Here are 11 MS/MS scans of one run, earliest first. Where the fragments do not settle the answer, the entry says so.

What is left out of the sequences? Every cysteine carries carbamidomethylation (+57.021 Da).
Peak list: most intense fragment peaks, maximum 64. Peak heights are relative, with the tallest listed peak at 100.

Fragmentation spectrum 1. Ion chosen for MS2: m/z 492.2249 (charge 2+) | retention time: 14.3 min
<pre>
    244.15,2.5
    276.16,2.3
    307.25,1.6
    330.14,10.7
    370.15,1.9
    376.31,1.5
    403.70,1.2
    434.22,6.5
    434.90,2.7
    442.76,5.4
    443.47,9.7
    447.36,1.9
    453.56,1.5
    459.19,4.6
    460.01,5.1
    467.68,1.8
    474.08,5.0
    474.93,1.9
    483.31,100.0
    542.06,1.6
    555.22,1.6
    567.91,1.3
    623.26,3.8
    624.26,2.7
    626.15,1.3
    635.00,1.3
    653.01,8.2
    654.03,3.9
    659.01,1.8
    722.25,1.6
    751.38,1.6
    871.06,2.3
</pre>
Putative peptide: EDLS(+79.97)KSPK (leaning); else EDLSKS(+79.97)PK (doubtful)
Fragment ions, assuming the first: y2 244.15 | a3 330.14 | parent-H3PO4 2+ 443.47 | y4 459.19 | parent-H2O 2+ 483.31 | b5-H3PO4 555.22 | b5 653.01 | b5 13C 654.03

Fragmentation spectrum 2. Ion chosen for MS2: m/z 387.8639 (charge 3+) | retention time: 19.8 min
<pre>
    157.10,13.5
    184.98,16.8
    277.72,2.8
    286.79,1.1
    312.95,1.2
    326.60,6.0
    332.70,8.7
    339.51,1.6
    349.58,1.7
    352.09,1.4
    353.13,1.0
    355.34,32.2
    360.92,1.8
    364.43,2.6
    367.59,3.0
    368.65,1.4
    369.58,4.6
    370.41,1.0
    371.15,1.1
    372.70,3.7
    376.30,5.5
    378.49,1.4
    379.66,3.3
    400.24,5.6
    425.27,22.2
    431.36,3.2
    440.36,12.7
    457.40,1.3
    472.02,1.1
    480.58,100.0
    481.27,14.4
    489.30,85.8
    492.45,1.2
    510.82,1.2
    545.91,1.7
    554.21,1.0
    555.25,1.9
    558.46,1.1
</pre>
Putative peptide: ALQKS(+79.97)PGPQR (confident)
Molecular formula: C46H81N16O17P | Order not shown by the fragments: K4-S5, P6-G7, P8-R10
Fragment ions: a2 or y1-H2O 157.10 | b2 184.98 | y5 2+ 277.72 | y8 3+ 326.60 | b7-H3PO4 2+ 332.70 | parent-H3PO4 3+ 355.34 | y9 3+ 364.43 | b7-H2O 2+ 372.70 | y7-H3PO4 2+ 376.30 | y3 400.24 | y7 2+ 425.27 | y8-H3PO4 2+ or y4-NH3 440.36 | y8 2+ 489.30

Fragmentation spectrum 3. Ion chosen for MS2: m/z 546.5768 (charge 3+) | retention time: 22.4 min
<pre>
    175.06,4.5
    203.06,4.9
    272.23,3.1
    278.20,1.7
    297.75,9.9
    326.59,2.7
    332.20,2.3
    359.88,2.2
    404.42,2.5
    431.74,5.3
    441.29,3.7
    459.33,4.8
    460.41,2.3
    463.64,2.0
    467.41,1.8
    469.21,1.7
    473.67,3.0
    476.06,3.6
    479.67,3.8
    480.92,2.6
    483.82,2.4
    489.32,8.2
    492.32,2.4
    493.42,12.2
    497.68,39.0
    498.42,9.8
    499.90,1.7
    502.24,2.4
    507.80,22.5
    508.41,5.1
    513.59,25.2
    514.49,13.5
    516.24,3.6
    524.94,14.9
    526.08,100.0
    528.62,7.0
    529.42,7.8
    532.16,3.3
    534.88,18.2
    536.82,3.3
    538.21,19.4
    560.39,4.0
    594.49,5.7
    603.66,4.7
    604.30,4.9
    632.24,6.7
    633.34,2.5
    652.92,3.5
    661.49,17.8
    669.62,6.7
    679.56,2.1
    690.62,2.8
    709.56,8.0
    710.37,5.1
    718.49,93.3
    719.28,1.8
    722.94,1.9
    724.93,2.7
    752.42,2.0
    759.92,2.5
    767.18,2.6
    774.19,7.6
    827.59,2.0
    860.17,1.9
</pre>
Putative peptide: TTNDSAASES(+79.97)PPPKR (fairly confident)
Molecular formula: C63H105N20O29P | Order not shown by the fragments: N3-S5, S8-S10, P12-R15
Fragment ions: y7 3+ or y5 2+ 297.75 | y9-H3PO4 2+ 476.06 | y8 2+ 489.32 | y4 497.68 | y9 2+ 524.94 | y10 2+ 560.39 | y5 594.49 | b7 or y12 2+ 661.49 | y13-H3PO4 2+ 669.62 | y13 2+ 718.49

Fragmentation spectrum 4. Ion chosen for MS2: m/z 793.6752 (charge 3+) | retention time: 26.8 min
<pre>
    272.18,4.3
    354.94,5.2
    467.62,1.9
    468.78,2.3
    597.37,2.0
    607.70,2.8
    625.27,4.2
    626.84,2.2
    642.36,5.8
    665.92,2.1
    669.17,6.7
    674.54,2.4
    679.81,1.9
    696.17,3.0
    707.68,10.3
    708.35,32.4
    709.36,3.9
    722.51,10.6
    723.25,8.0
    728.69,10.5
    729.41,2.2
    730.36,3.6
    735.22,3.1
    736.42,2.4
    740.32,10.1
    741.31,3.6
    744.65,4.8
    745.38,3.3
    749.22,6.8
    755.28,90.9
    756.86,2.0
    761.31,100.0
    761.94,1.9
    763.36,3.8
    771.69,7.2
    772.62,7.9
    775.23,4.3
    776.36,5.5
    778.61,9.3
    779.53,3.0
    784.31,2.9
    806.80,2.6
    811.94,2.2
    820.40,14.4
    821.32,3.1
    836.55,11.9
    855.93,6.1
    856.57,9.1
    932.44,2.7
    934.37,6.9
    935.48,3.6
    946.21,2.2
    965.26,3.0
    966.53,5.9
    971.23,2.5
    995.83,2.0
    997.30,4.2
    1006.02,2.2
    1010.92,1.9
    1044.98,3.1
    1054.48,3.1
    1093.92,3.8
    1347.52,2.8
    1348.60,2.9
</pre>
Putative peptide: RDS(+79.97)TEAPKPESS(+79.97)PEPPPGQGR (doubtful); else RDS(+79.97)TEAPKPES(+79.97)SPEPPPGQGR (doubtful); else RDST(+79.97)EAPKPESS(+79.97)PEPPPGQGR (doubtful); else RDST(+79.97)EAPKPES(+79.97)SPEPPPGQGR (doubtful)
Fragment ions, assuming the first: b2 272.18 | b6-H3PO4 642.36 | b5 669.17 | b12-H3PO4 2+ 674.54 | y13 2+ 707.68 | y7 708.35 | y7 13C 709.36 | b6 740.32 | b6 13C 741.31 | parent-H3PO4 3+ 761.31 | y15 2+ or y8-NH3 820.40 | b14 2+ 836.55 | y16 2+ 855.93 | y9 934.37 | y9 13C 935.48 | b8 965.26 | b12-H3PO4 1347.52 | b12-H3PO4 13C 1348.60

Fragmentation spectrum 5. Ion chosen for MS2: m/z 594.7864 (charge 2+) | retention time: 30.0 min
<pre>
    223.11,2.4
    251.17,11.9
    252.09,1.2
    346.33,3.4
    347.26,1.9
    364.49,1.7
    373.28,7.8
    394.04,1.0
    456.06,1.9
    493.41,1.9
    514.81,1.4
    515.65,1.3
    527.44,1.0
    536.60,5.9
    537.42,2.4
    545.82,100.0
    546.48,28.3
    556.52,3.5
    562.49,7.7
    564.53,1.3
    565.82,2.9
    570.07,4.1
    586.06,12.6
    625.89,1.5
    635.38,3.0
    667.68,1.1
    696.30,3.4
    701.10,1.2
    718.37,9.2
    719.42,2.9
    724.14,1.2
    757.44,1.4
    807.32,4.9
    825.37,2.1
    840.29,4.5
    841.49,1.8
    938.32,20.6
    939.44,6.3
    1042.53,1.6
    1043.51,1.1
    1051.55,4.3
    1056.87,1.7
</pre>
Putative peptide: HLLEAAT(+79.97)PEK (confident)
Molecular formula: C49H82N13O19P | Order not shown by the fragments: P8-E9
Fragment ions: a2 223.11 | b2 251.17 | b3-H2O 346.33 | y3 373.28 | parent-H3PO4 2+ 545.82 | parent-H2O 2+ 586.06 | b6 635.38 | y6 696.30 | b7-H3PO4 718.37 | b7-H3PO4 13C 719.42 | y7-H2O 807.32 | y7 825.37 | y8 938.32 | y8 13C 939.44 | b9 1042.53 | b9 13C 1043.51 | y9 1051.55

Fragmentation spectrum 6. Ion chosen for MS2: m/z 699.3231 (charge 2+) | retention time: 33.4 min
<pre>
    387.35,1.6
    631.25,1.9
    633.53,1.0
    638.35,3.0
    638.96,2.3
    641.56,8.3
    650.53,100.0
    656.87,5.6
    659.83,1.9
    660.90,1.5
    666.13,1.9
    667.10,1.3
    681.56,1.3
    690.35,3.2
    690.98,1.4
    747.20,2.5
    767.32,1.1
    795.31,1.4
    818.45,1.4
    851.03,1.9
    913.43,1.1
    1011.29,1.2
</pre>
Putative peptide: RLS(+79.97)QSDEDVIR (tentative); else RLSQS(+79.97)DEDVIR (doubtful)
Fragment ions, assuming the first: parent-H3PO4 2+ 650.53 | parent-H2O 2+ 690.35 | b8-H3PO4 913.43

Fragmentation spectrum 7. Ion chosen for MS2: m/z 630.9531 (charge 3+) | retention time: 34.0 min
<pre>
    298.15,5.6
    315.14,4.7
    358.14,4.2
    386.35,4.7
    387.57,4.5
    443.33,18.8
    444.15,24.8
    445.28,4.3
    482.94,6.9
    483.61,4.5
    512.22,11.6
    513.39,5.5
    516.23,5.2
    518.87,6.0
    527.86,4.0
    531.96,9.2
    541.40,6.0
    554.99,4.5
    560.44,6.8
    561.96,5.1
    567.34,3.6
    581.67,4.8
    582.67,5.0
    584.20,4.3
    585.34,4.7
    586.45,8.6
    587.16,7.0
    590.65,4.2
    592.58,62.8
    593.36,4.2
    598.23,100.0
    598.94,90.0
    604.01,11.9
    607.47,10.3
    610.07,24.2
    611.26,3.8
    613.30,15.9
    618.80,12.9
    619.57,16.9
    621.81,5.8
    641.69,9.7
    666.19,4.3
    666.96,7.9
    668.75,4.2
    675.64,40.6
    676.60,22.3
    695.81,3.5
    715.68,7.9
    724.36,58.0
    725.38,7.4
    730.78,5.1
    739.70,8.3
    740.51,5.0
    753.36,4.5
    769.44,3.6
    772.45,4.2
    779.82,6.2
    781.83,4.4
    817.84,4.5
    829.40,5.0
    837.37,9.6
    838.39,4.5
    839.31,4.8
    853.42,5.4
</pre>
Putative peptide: WKEPGSSGPQNLS(+79.97)GPGGR (confident)
Molecular formula: C77H120N25O29P | Order not shown by the fragments: W1-K2, P4-S6, P9-Q10, N11-L12, G14-R18
Fragment ions: b2 315.14 | y5 443.33 | b3 444.15 | b3 13C 445.28 | y6-H3PO4 512.22 | y10 2+ 531.96 | y12 2+ 604.01 | y6 610.07 | y6 13C 611.26 | b12 2+ 641.69 | y14 2+ or b13-H3PO4 2+ 675.64 | y15 2+ 724.36 | y16-H3PO4 2+ 739.70 | b7 772.45 | b8 829.40 | y8 837.37 | y8 13C 838.39

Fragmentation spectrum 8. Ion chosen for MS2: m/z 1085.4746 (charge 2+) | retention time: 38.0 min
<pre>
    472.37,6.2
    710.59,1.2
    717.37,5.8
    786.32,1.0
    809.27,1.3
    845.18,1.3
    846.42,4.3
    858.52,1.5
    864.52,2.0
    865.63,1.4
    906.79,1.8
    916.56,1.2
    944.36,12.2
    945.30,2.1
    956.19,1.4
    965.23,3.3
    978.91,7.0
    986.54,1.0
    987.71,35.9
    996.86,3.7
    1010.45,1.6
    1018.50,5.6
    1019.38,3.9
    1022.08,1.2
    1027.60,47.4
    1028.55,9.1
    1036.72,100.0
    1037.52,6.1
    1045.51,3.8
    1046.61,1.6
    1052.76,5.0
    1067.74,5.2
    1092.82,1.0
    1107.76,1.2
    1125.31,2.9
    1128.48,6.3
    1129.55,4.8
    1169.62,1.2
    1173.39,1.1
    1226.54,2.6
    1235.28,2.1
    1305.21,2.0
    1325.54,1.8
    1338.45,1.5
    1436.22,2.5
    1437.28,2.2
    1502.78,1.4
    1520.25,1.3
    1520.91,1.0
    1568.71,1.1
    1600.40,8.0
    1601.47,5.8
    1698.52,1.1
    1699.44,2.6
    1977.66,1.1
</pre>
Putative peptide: KLSSWDQAET(+79.97)PGHT(+79.97)PSLR (fairly confident); else KLSSWDQAET(+79.97)PGHTPS(+79.97)LR (doubtful)
Molecular formula: C87H138N26O35P2 | Order not shown by the fragments: K1-D6, Q7-E9, P11-T14, P15-R18
Fragment ions, assuming the first: y4 472.37 | b6 717.37 | y8-H3PO4 846.42 | y8 944.36 | y8 13C 945.30 | y9-H3PO4 1027.60 | y9-H3PO4 13C 1028.55 | parent-H3PO4 2+ 1036.72 | b9 1045.51 | b9 13C 1046.61 | b10-H3PO4 1128.48 | b10-H3PO4 13C 1129.55 | b10 1226.54

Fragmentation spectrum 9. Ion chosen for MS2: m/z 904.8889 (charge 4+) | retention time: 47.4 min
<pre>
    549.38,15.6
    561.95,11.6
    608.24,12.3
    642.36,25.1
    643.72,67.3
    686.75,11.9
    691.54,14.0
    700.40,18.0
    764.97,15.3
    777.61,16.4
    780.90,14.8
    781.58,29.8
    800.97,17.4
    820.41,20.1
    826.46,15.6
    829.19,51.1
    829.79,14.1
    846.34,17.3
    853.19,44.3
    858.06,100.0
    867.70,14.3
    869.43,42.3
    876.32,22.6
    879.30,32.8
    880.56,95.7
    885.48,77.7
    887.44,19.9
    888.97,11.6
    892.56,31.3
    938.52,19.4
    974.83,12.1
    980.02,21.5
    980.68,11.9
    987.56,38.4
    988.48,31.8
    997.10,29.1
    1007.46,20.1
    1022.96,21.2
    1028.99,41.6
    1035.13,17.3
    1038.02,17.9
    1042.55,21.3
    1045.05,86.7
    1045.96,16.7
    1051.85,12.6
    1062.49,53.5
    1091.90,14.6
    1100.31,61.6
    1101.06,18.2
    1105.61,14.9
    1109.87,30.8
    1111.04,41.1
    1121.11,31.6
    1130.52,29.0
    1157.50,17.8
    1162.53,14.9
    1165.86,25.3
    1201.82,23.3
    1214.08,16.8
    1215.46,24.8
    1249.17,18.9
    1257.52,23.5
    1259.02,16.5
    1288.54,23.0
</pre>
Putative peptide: MGPFVERGPDEAIEDGEEGS(+79.97)EDDAEWVVTKDK (leaning); else MGPFVERGPDEAIEDGEEGSEDDAEWVVT(+79.97)KDK (doubtful)
Fragment ions, assuming the first: b11 2+ 608.24 | b12 2+ 643.72 | b13 2+ 700.40 | b14 2+ 764.97 | parent-H3PO4 4+ 880.56 | y17-H3PO4 2+ 938.52 | b18 2+ 980.02 | y17 2+ 987.56 | y18 2+ 1045.05 | y28 3+ 1062.49 | b20 2+ 1091.90 | y19 2+ 1109.87 | y20 2+ 1165.86 | y21 2+ 1201.82 | b22 2+ 1214.08 | b11 1215.46

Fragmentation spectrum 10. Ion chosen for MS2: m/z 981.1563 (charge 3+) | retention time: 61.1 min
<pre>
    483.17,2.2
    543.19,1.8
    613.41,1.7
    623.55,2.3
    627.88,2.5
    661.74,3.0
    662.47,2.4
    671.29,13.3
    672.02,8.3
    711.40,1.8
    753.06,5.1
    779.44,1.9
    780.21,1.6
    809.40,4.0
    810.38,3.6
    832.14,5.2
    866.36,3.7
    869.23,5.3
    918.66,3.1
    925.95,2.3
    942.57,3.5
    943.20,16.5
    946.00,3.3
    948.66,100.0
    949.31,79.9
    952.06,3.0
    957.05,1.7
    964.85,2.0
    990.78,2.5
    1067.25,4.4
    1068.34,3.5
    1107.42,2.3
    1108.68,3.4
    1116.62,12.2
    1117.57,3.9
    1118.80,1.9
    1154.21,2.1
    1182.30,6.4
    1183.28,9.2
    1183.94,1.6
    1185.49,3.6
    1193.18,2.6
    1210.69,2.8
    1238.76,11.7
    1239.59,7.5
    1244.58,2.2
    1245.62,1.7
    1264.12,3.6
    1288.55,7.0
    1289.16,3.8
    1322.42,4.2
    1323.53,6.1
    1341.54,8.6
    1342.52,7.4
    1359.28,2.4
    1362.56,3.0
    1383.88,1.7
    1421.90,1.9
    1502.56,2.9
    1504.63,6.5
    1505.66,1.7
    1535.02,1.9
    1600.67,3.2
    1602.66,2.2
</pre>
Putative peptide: KAS(+79.97)VIMVDELLSAYPHQLSFSEAGLR (confident)
Molecular formula: C128H206N33O42PS | Order not shown by the fragments: K1-V4, D8-A13, Q17-L18, S19-R26
Fragment ions: y12 2+ 671.29 | b7-H3PO4 711.40 | y13 2+ 753.06 | b7 809.40 | y8 866.36 | b16-H3PO4 2+ 869.23 | parent-H3PO4 3+ 948.66 | y19 2+ 1067.25 | y10 1107.42 | y20 2+ 1116.62 | y21 2+ 1182.30 | y22 2+ 1238.76 | y11 1244.58 | y11 13C 1245.62 | y12-H2O 1323.53 | y12 1341.54 | y12 13C 1342.52 | b14-H3PO4 1502.56 | y13 1504.63 | y13 13C 1505.66 | b14 1600.67

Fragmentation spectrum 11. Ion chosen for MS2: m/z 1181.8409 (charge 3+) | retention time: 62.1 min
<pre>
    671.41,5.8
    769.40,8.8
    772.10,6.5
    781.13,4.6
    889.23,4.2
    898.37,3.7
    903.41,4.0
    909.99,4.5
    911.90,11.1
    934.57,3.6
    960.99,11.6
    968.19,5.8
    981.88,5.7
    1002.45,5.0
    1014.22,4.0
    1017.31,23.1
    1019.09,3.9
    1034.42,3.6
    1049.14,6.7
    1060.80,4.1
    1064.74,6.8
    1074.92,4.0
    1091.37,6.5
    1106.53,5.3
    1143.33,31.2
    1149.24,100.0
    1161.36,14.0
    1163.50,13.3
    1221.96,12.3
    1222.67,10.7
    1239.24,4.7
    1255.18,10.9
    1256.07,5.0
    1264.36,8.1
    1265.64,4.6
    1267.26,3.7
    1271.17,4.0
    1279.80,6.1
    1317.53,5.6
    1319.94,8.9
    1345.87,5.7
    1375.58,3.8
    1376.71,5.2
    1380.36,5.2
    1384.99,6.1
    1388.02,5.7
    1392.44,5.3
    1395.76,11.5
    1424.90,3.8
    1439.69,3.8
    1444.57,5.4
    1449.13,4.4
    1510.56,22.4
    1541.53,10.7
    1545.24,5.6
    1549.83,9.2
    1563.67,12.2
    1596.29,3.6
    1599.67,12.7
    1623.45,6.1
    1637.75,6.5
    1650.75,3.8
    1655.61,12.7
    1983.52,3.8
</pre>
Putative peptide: KGS(+79.97)STDISEDWEKDFDLDMTEEEVQMALSK (tentative); else KGSS(+79.97)TDISEDWEKDFDLDMTEEEVQMALSK (doubtful); else KGSST(+79.97)DISEDWEKDFDLDMTEEEVQMALSK (doubtful)
Fragment ions, assuming the first: b7-H3PO4 671.41 | b7 769.40 | b14-H3PO4 2+ 781.13 | b15 2+ 903.41 | b16-H3PO4 2+ 911.90 | b16 2+ 960.99 | b10-H3PO4 1002.45 | b17 2+ or y9-NH3 1017.31 | y9 1034.42 | b18 2+ 1074.92 | b19-H3PO4 2+ 1091.37 | parent-H3PO4 3+ 1149.24 | y10 1163.50 | y20 2+ 1222.67 | b21 2+ 1255.18 | y11 1264.36 | b12-H3PO4 1317.53 | b22 2+ 1319.94 | b23-H2O 2+ 1375.58 | y23 2+ 1388.02 | y12 1395.76 | y24 2+ 1444.57 | b25-H3PO4 2+ 1449.13 | y13 1510.56 | b26 2+ 1563.67 | y27 2+ 1596.29 | b28 2+ 1655.61

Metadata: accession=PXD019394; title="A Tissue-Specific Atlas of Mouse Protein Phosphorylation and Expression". The sample was obtained from Mus musculus. Recorded for this sample: run type: fraction series; material: testis; extract: phosphopeptides, SCX-IMAC enrichment; fraction: 10. Proteolysis was carried out with trypsin. These are CID spectra acquired on LTQ Orbitrap. Fragment masses are of low resolution, good to about 0.5 m/z.